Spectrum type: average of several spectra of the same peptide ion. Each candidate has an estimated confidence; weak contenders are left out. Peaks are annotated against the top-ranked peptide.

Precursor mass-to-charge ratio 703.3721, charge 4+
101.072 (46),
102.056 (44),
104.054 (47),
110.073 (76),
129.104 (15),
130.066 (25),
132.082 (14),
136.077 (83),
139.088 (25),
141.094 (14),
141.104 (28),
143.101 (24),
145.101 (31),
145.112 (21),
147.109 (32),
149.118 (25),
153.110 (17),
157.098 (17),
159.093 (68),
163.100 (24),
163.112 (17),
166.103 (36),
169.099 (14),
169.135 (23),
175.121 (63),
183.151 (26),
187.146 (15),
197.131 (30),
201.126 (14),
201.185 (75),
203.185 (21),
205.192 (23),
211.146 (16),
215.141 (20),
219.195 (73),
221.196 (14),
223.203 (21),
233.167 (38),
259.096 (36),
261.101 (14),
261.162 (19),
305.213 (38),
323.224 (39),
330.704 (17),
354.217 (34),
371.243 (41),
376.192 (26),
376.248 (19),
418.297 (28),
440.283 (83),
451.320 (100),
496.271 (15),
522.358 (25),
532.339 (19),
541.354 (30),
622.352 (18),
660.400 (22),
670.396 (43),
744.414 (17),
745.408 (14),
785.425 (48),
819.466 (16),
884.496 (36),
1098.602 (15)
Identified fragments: 102.056 (immonium E), 136.077 (immonium Y), 159.093 (immonium W), 175.121 (y1), 305.213 (intact tag), 354.217 (y3-NH3), 371.243 (y3), 418.297 (b1), 541.354 (y5), 670.396 (y6), 785.425 (y7), 884.496 (y8)
Top candidate: [iTRAQ8plex]-LFDWGGAENLAYATLVDEGIPVR
ID confidence: 0.90
Modified residues: an iTRAQ 8-plex tag on the N-terminus; Chemical formula: C122[13C]7H196N31[15N]O38; Theoretical neutral mass: 2809.4593 Da; Intensity explained: 27%; Protein: 2-oxoglutarate dehydrogenase E1 component (sucA, P0AFG3); Organism: Escherichia coli; Order taken from the database: F2-L15, G19-I20, P21-V22

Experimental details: Sample origin: Escherichia coli. Fragmentation method: HCD.